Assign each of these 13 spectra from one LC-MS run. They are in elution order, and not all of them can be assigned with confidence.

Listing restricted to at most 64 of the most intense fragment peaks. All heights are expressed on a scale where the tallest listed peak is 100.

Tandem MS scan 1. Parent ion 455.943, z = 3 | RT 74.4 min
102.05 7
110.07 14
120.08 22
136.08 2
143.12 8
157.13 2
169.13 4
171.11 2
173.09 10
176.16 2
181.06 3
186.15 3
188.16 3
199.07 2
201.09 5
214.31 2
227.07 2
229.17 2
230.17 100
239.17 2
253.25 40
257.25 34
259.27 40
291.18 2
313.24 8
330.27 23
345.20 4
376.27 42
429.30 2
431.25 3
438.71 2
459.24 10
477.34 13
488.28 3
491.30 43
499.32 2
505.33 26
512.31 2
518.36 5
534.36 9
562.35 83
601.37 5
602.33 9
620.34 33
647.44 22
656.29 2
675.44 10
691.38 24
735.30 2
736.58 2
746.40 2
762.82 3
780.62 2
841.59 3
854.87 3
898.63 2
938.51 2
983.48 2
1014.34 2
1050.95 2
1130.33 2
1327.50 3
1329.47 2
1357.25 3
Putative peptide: K(tmt)FGIAEDK(tmt)
Posterior probability: 90%
Mods: a TMT 6/10/11-plex tag on K1 and a TMT 6/10/11-plex tag on K8; Theoretical neutral mass: 1364.8069 Da; Measured neutral mass: 1364.807 Da
Assignments:
102.05: Imm-E
120.08: Imm-F
143.12: int. GI-CO
171.11: int. GI
173.09: int. AE-CO
201.09: int. AE
230.17: cleaved tag
330.27: a1
376.27: y1
431.25: y6^2
477.34: a2
491.30: y2
505.33: b2
534.36: a3
562.35: b3
602.33: y3-H2O
620.34: y3
647.44: a4
675.44: b4
691.38: y4

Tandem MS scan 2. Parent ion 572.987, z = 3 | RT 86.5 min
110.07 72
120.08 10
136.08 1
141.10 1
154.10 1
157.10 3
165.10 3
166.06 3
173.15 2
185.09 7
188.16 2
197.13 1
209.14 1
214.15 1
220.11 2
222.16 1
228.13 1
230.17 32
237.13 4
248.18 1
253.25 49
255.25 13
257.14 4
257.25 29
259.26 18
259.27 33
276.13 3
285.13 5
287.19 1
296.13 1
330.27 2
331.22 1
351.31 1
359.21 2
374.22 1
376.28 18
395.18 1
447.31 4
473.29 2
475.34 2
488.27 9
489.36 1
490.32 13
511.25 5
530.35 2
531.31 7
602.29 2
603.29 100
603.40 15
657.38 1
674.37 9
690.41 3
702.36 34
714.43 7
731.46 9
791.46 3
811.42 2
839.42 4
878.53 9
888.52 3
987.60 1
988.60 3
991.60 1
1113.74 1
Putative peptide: (tmt)-GSNDVHFQLNK(tmt)
Posterior probability: 75%
Measured neutral mass: 1715.939 Da
Assignments:
110.07: Imm-H
120.08: Imm-F
209.14: int. VH-CO
228.13: int. LN
230.17: cleaved tag
237.13: int. VH
257.14: int. HF-CO
276.13: int. FQ
285.13: int. HF
287.19: b1
374.22: b2
376.28: y1
473.29: y2-NH3
488.27: b3
490.32: y2
603.29: b4
603.40: y3
674.37: a5
702.36: b5
714.43: y4-NH3
731.46: y4
811.42: a6
839.42: b6
878.53: y5

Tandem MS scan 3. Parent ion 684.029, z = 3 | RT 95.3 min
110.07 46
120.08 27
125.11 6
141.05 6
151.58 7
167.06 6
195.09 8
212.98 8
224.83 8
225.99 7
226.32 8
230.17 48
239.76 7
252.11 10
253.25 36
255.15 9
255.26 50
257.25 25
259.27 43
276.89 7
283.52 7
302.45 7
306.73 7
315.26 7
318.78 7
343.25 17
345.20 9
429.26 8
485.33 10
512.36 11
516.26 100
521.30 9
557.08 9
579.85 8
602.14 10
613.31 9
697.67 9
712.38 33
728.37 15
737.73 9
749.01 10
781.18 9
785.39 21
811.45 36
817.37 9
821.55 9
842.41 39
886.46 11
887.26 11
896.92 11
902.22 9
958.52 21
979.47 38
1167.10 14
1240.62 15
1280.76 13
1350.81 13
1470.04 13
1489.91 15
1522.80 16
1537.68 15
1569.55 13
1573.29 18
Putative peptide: (tmt)-N(deam)GNPVVFIHGGPGGGTSPR
Posterior probability: 95%
Mods: a TMT 6/10/11-plex tag on the N-terminus and deamidation on N1; Theoretical neutral mass: 2049.0595 Da; Measured neutral mass: 2049.065 Da
Assignments:
110.07: Imm-H
120.08: Imm-F
230.17: cleaved tag
252.11: int. HGG
255.15: y2-NH3
345.20: b1
516.26: b3
613.31: b4
712.38: b5
728.37: y8
785.39: y9
811.45: b6
842.41: y10
958.52: b7
979.47: y11

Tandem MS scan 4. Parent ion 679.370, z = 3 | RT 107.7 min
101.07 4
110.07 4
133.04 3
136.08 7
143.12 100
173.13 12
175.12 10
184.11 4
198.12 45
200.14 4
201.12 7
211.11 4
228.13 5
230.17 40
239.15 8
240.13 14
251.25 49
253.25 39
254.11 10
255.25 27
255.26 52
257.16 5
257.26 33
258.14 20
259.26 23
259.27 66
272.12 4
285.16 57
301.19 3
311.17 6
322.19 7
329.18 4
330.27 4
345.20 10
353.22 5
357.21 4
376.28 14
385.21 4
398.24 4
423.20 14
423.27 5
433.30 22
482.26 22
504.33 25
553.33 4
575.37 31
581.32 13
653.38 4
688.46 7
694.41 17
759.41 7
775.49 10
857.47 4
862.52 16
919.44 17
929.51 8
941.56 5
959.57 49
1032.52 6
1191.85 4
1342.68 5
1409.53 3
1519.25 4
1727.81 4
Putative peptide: (tmt)-N(deam)HVLPNVIC(cam)SQAIQGR
Posterior probability: 80%
Measured neutral mass: 2035.088 Da
Assignments:
101.07: Imm-Q
110.07: Imm-H
133.04: Imm-C(cam)
175.12: y1
230.17: cleaved tag
345.20: b1
482.26: b2
553.33: a3
581.32: b3
694.41: b4
759.41: y7
919.44: y8
1032.52: y9
1342.68: y12

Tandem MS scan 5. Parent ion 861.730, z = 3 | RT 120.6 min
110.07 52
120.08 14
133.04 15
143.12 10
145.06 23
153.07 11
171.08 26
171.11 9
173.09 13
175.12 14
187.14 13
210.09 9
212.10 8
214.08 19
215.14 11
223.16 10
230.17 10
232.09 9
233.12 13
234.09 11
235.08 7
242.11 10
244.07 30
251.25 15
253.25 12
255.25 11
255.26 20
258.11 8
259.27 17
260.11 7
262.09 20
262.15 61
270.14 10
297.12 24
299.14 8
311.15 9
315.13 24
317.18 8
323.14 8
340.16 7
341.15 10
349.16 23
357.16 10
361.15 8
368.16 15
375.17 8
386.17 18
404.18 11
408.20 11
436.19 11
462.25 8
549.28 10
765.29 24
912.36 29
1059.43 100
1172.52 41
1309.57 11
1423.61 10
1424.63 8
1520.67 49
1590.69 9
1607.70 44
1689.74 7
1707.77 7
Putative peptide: SGSTAVC(cam)TIVSPNHIFFGNC(cam)GDSR
Posterior probability: 99%
Mods: carbamidomethylation on C7 and carbamidomethylation on C20; Theoretical neutral mass: 2582.1642 Da; Measured neutral mass: 2582.168 Da
Assignments:
110.07: Imm-H
120.08: Imm-F
133.04: Imm-C(cam)
143.12: int. AV-CO
145.06: b2
171.11: int. AV
173.09: int. TA
175.12: y1
187.14: int. TI-CO
212.10: int. PN
214.08: b3-H2O
215.14: int. TI
232.09: b3
234.09: int. C(cam)T-CO
244.07: int. C(cam)T-H2O
260.11: int. VC(cam)
262.09: int. C(cam)T
262.15: y2
299.14: int. SPN
315.13: b4-H2O
349.16: int. PNH
357.16: int. C(cam)TI-H2O
361.15: int. VC(cam)T
375.17: int. C(cam)TI
386.17: b5-H2O
404.18: b5
436.19: int. SPNH
462.25: int. PNHI
765.29: y7
912.36: y8
1059.43: y9
1172.52: y10
1309.57: y11
1423.61: y12
1520.67: y13
1607.70: y14
1689.74: y15-NH3

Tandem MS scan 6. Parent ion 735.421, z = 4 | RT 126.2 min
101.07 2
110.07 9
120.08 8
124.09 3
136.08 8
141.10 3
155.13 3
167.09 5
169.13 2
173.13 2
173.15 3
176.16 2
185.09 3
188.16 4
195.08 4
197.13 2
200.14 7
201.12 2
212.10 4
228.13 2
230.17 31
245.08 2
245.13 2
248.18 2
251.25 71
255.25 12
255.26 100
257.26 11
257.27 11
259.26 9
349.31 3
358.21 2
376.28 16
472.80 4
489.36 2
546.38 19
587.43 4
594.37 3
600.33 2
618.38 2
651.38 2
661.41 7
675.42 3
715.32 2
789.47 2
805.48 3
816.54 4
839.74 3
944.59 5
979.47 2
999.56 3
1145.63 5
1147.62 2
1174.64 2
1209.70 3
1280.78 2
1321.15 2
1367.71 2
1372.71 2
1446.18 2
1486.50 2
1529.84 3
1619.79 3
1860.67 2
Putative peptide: (tmt)-K(tmt)AGTQIEDIDEDFK(tmt)N(deam)GLK(tmt)
Posterior probability: 85%
Mods: a TMT 6/10/11-plex tag on the N-terminus, a TMT 6/10/11-plex tag on K1, a TMT 6/10/11-plex tag on K14, deamidation on N15 and a TMT 6/10/11-plex tag on K18; Theoretical neutral mass: 2937.6470 Da; Measured neutral mass: 2937.655 Da
Assignments:
101.07: Imm-Q
120.08: Imm-F
230.17: cleaved tag
376.28: y1
472.80: b5^2
489.36: y2
546.38: y3
587.43: b1
651.38: b8^2
661.41: y4
816.54: b4
944.59: b5
1280.78: y7
1529.84: b10

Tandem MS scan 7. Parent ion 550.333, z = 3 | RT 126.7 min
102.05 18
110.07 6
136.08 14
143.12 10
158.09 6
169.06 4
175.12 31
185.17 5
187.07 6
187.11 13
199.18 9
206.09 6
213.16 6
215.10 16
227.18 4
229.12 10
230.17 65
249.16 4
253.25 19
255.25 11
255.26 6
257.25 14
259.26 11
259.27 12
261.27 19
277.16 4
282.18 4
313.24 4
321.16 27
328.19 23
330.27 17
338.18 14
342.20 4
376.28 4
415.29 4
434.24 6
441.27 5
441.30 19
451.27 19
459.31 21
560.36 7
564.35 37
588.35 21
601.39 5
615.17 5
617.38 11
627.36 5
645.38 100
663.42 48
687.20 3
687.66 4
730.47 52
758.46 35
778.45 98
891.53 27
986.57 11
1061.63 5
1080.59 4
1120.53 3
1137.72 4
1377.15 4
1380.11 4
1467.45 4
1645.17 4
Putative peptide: K(tmt)TEGLIDVIIYR
Posterior probability: 98%
Mods: a TMT 6/10/11-plex tag on K1; Theoretical neutral mass: 1647.9762 Da; Measured neutral mass: 1647.977 Da
Assignments:
102.05: Imm-E
136.08: Imm-Y
158.09: y1-NH3
169.06: int. EG-H2O
175.12: y1
185.17: int. VI-CO
187.07: int. EG
187.11: int. DV-CO
199.18: int. LI-CO
213.16: int. VI
215.10: int. DV
227.18: int. LI
229.12: int. ID
230.17: cleaved tag
249.16: int. IY-CO
277.16: int. IY
321.16: y2-NH3
328.19: int. IDV
330.27: a1
338.18: y2
342.20: int. LID
434.24: y3-NH3
441.27: int. LIDV
441.30: b2-H2O
451.27: y3
459.31: b2
560.36: a3
564.35: y4
588.35: b3
617.38: a4
627.36: b4-H2O
645.38: b4
663.42: y5
730.47: a5
758.46: b5
778.45: y6
891.53: y7
986.57: b7
1061.63: y9

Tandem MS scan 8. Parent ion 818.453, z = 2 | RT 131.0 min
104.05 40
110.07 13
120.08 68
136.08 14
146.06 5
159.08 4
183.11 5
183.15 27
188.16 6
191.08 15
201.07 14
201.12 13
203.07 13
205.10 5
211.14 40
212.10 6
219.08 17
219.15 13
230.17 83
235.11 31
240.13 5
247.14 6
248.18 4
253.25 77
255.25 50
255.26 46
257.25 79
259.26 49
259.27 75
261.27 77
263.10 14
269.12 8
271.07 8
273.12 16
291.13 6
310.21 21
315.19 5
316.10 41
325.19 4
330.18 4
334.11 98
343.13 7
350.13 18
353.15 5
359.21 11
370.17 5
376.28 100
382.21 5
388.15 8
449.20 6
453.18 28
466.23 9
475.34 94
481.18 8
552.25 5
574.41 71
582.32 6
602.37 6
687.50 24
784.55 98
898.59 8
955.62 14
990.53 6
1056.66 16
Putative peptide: MSDFVTGNPLVVK(tmt)
Posterior probability: 99%
Mods: a TMT 6/10/11-plex tag on K13; Theoretical neutral mass: 1634.8905 Da; Measured neutral mass: 1634.891 Da
Assignments:
104.05: Imm-M
120.08: Imm-F
159.08: int. TG
183.11: int. VT-H2O
183.15: int. PL-CO
191.08: a2
201.07: b2-H2O
201.12: int. VT
203.07: int. SD
211.14: int. PL
212.10: int. NP
219.08: b2
219.15: int. FV-CO
230.17: cleaved tag
235.11: int. DF-CO
247.14: int. FV
263.10: int. DF
269.12: int. GNP
273.12: int. TGN
310.21: int. PLV
316.10: b3-H2O
325.19: int. NPL
334.11: b3
350.13: int. SDF
370.17: int. TGNP
376.28: y1
382.21: int. GNPL
449.20: int. SDFV
453.18: a4
475.34: y2
481.18: b4
574.41: y3
687.50: y4
784.55: y5
898.59: y6
955.62: y7
1056.66: y8

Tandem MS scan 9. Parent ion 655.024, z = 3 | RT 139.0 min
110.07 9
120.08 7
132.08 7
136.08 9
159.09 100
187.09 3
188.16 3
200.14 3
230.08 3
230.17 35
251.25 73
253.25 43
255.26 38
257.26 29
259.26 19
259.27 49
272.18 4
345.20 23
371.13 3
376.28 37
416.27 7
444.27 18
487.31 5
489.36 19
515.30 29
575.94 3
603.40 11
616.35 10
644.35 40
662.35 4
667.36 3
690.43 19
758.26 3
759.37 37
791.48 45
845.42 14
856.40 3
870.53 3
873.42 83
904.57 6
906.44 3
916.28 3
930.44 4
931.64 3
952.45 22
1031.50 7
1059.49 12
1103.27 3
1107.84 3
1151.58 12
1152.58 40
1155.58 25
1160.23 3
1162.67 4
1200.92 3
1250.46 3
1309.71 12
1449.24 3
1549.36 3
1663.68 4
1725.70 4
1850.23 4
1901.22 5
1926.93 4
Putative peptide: (tmt)-DVAEN(deam)NWITSNLK(tmt)
Posterior probability: 98%
Mods: a TMT 6/10/11-plex tag on the N-terminus, deamidation on N5 and a TMT 6/10/11-plex tag on K13; Theoretical neutral mass: 1962.0464 Da; Measured neutral mass: 1962.050 Da
Assignments:
159.09: Imm-W
230.08: int. N(deam)N
230.17: cleaved tag
345.20: b1
376.28: y1
416.27: a2
444.27: b2
487.31: a3
489.36: y2
515.30: b3
603.40: y3
616.35: a4
644.35: b4
690.43: y4
759.37: b5
791.48: y5
845.42: a6
873.42: b6
904.57: y6
1031.50: a7
1059.49: b7

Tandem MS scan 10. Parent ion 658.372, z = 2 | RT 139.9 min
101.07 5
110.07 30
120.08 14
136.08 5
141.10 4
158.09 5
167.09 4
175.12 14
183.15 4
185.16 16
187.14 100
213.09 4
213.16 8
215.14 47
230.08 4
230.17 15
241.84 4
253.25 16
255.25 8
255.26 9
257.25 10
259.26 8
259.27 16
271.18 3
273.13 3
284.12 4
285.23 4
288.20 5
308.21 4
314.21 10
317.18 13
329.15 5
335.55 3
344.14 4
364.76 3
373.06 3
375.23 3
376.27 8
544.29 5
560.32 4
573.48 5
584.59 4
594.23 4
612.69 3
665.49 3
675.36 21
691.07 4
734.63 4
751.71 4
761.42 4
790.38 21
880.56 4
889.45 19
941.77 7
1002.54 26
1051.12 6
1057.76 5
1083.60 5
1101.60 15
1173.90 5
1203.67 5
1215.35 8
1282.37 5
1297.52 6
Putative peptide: TLVLVDNWSLR
Posterior probability: 99%
Mods: none; Theoretical neutral mass: 1314.7296 Da; Measured neutral mass: 1314.729 Da
Assignments:
158.09: y1-NH3
175.12: y1
185.16: int. LV-CO
187.14: a2
213.16: int. LV
215.14: b2
230.08: int. DN
271.18: y2-NH3
288.20: y2
314.21: b3
329.15: int. VDN
375.23: y3
675.36: y5
790.38: y6
889.45: y7
1002.54: y8
1083.60: y9-H2O
1101.60: y9

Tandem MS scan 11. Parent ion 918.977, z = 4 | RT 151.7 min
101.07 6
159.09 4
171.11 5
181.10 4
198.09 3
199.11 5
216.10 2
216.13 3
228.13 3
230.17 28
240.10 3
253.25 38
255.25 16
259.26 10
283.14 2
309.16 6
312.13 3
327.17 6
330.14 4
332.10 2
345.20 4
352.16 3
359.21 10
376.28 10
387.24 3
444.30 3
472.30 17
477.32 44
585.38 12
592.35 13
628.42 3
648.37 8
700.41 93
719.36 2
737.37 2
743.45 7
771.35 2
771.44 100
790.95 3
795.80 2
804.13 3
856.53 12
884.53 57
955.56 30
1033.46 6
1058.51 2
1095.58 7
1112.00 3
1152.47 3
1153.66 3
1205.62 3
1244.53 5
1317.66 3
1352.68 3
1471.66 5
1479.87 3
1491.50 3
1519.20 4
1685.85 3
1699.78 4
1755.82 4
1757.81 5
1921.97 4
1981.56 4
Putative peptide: (tmt)-ELIDAIAPTQC(cam)GNLNLPDRPC(cam)PTGTFN(deam)TK(tmt)
Posterior probability: 90%
Mods: a TMT 6/10/11-plex tag on the N-terminus, carbamidomethylation on C11, carbamidomethylation on C21, deamidation on N27 and a TMT 6/10/11-plex tag on K29; Theoretical neutral mass: 3671.8693 Da; Measured neutral mass: 3671.879 Da
Assignments:
101.07: Imm-Q
171.11: int. PT-CO
181.10: int. PT-H2O
199.11: int. PT
228.13: int. NL
230.17: cleaved tag
309.16: int. PTQ-H2O
327.17: int. PTQ
332.10: int. C(cam)GN
359.21: b1
376.28: y1
444.30: a2
472.30: b2
477.32: y2
585.38: b3
592.35: y3
700.41: b4
743.45: a5
771.44: b5
856.53: a6
884.53: b6
955.56: b7
1095.58: y8
1153.66: b9
1352.68: y10

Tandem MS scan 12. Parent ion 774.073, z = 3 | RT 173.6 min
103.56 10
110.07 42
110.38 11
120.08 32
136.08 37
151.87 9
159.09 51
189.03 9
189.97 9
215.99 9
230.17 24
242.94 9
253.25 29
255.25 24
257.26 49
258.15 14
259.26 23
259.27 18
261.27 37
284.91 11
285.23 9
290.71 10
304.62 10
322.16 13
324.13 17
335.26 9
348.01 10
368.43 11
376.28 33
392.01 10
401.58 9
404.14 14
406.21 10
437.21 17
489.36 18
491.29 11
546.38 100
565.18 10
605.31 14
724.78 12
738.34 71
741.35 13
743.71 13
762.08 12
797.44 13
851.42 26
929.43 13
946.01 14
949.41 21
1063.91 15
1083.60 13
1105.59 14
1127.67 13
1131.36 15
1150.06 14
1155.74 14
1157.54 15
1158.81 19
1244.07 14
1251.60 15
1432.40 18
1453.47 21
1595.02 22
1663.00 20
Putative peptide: HADLVSDIAESSSYWIGIK(tmt)
Posterior probability: 90%
Mods: a TMT 6/10/11-plex tag on K19; Theoretical neutral mass: 2319.1950 Da; Measured neutral mass: 2319.197 Da
Assignments:
110.07: Imm-H
136.08: Imm-Y
159.09: Imm-W
230.17: cleaved tag
324.13: b3
376.28: y1
437.21: b4
489.36: y2
546.38: y3
605.31: b6-H2O
738.34: b7
851.42: b8

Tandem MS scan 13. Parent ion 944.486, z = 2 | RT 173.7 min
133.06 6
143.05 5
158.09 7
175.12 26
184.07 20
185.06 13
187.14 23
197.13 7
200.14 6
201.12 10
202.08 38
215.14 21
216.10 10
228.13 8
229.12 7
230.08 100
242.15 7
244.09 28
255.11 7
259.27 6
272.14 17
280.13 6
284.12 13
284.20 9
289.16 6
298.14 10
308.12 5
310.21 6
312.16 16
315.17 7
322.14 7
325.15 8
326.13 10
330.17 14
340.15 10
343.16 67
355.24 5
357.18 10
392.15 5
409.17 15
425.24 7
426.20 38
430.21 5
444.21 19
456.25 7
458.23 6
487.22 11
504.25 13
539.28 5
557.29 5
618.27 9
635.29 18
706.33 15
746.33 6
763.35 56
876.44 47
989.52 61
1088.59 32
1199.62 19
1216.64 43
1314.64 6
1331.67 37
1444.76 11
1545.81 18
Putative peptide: NDLTIDQVILGAMGGTNR
Posterior probability: 99%
Mods: none; Theoretical neutral mass: 1886.9520 Da; Measured neutral mass: 1886.957 Da
Assignments:
158.09: y1-NH3
175.12: y1
187.14: int. LT-CO
197.13: int. LT-H2O
200.14: int. QV-CO
201.12: int. DL-CO
202.08: a2
215.14: int. LT
216.10: int. TN
228.13: int. QV
229.12: int. DL
230.08: b2
242.15: int. LGA
244.09: int. DQ
272.14: y2-NH3
284.20: int. ILG
289.16: y2
312.16: int. DLT-H2O
315.17: a3
325.15: b3-H2O
326.13: b3-NH3
330.17: int. DLT
343.16: b3
355.24: int. ILGA
357.18: int. IDQ
426.20: b4-H2O
430.21: y4-NH3
444.21: b4
456.25: int. IDQV
458.23: int. TIDQ
487.22: y5-NH3
504.25: y5
539.28: b5-H2O
557.29: b5
618.27: y6-NH3
635.29: y6
706.33: y7
746.33: y8-NH3
763.35: y8
876.44: y9
989.52: y10
1088.59: y11
1199.62: y12-NH3
1216.64: y12
1314.64: y13-NH3
1331.67: y13
1444.76: y14
1545.81: y15

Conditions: The biological material was derived from Mytilus galloprovincialis. Cleavage enzyme: trypsin. The measurements were made on LTQ Orbitrap Elite.